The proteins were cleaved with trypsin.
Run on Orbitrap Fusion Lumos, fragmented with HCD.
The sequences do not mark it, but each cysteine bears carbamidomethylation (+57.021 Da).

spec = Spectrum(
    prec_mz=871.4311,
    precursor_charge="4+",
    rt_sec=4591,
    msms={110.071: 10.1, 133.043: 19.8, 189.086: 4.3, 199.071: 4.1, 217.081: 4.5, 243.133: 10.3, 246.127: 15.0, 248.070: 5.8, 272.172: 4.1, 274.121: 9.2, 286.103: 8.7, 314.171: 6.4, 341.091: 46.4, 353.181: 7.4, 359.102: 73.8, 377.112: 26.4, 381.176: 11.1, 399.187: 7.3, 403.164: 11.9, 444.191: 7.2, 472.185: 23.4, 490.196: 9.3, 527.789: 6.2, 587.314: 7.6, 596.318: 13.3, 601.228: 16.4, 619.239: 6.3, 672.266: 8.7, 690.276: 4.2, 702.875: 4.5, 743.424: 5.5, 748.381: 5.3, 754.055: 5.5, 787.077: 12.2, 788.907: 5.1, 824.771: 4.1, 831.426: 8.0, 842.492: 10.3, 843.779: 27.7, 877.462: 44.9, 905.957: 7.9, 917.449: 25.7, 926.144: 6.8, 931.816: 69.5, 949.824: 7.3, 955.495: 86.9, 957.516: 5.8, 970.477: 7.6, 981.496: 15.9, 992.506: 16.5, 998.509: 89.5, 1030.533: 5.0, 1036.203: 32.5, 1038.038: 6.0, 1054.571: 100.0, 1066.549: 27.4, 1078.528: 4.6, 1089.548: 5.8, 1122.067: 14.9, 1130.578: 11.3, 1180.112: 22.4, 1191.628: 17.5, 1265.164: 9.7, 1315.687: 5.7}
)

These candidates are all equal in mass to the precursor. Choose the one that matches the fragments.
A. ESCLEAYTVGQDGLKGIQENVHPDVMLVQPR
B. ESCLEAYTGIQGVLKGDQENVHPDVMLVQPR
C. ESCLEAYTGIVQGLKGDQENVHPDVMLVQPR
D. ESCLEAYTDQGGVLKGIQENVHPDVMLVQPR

C. The number of matched b and y ions is 24 for A, 30 for B, 33 for C and 24 for D.

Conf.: 99%
Annotated peaks: 110.071 -> Imm-H | 133.043 -> Imm-C(cam) | 189.086 -> a2 | 199.071 -> b2-18 | 217.081 -> b2 | 243.133 -> internal LE | 246.127 -> internal CL-28 | 248.070 -> internal SC | 272.172 -> y2 | 274.121 -> internal CL | 314.171 -> internal LEA | 359.102 -> b3-18 | 377.112 -> b3 | 403.164 -> internal CLE | 472.185 -> b4-18 | 490.196 -> b4 | 527.789 -> y9^2 | 587.314 -> y10-18^2 | 596.318 -> y10^2 | 601.228 -> b5-18 | 619.239 -> b5 | 672.266 -> b6-18 | 690.276 -> b6 | 702.875 -> y12^2 | 743.424 -> y6 | 754.055 -> y20^3 | 787.077 -> y21^3 | 824.771 -> y22^3 | 831.426 -> y14^2 | 842.492 -> y7 | 843.779 -> y23^3 | 877.462 -> y24^3 | 917.449 -> y16^2 | 931.816 -> y25^3 | 955.495 -> y26^3 | 957.516 -> y8 | 981.496 -> y17^2 | 998.509 -> y27^3 | 1036.203 -> y28^3 | 1038.038 -> y18^2 | 1054.571 -> y9 | 1066.549 -> y19^2 | 1089.548 -> y29^3 | 1122.067 -> y20-17^2 | 1130.578 -> y20^2 | 1180.112 -> y21^2 | 1191.628 -> y10 | 1265.164 -> y23^2 | 1315.687 -> y24^2